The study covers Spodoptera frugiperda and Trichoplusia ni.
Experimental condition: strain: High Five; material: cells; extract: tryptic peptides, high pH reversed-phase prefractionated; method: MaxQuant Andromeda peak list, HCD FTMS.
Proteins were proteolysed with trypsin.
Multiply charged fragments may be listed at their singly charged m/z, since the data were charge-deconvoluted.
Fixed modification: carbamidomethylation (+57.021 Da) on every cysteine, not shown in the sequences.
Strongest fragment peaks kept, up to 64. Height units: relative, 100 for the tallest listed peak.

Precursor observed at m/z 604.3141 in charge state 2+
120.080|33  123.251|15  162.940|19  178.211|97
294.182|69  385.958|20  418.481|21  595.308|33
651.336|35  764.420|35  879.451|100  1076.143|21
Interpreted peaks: 294.18 y2, 651.34 y5, 764.42 y6, 879.45 y7, 595.31 precursor-H2O 2+, 120.08 immonium F
Best candidate: QTVDLDEIFK, probability 90%
Mods: none
Monoisotopic mass: 1206.6132 Da
Mass error: +0.4 ppm
Explained intensity: 61%